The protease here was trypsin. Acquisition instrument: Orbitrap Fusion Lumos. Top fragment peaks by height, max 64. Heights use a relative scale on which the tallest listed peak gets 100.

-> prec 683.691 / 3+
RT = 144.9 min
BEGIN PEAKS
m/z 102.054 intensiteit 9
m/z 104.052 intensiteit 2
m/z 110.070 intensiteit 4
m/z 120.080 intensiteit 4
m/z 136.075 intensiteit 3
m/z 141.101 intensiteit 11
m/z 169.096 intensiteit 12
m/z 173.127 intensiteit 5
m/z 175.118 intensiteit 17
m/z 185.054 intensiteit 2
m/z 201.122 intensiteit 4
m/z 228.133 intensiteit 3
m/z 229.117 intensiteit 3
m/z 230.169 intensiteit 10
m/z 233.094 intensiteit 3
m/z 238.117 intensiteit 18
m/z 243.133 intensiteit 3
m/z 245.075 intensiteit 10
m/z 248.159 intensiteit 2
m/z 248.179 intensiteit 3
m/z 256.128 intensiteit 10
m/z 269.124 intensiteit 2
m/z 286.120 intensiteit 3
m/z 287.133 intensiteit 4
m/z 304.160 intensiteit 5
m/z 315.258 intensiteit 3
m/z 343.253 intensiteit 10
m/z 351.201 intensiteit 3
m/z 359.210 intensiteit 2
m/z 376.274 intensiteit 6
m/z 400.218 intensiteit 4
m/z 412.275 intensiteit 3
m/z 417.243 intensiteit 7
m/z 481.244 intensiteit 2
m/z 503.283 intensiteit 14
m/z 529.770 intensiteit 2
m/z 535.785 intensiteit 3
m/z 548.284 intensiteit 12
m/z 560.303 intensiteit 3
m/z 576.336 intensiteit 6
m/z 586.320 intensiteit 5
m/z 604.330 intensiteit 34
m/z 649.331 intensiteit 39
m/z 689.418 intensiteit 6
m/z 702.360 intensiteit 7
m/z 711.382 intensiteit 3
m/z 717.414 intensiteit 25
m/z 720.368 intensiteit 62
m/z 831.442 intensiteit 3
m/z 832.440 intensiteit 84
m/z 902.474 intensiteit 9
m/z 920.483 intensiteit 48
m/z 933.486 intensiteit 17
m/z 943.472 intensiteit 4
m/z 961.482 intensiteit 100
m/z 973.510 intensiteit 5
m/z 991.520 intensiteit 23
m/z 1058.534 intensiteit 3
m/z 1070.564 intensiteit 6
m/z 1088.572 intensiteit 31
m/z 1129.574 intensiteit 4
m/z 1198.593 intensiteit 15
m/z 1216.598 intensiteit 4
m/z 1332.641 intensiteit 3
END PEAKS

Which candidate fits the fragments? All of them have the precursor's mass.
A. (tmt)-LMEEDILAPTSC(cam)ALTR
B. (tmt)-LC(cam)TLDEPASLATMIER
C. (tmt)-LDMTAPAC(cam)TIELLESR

Choice B ((tmt)-LC(cam)TLDEPASLATMIER). b and y ion matches: 2 for A, 19 for B and 2 for C.

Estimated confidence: secure, 99%
Fragment assignments:
imm E: 102.054
imm M: 104.052
int PA-CO: 141.101
int PA: 169.096
int SL-CO: 173.127
y(1): 175.118
int SL: 201.122
int LD: 229.117
tag ion: 230.169
int TM: 233.094
int PAS-H2O: 238.117
int IE: 243.133
int DE: 245.075
int PAS: 256.128
y(2)-NH3: 287.133
y(2): 304.160
a(1): 315.258
b(1): 343.253
y(3)-NH3: 400.218
y(3): 417.243
b(2): 503.283
y(10)-H2O++: 535.785
y(4): 548.284
a(3): 576.336
b(3)-H2O: 586.320
b(3): 604.330
y(5): 649.331
a(4): 689.418
y(6)-H2O: 702.360
b(4): 717.414
y(6): 720.368
b(5): 832.440
y(8)-H2O: 902.474
y(8): 920.483
a(6): 933.486
b(6)-H2O: 943.472
b(6): 961.482
y(9)-H2O: 973.510
y(9): 991.520
b(7): 1058.534
y(10)-H2O: 1070.564
y(10): 1088.572
b(8): 1129.574
b(9)-H2O: 1198.593
b(9): 1216.598
y(12): 1332.641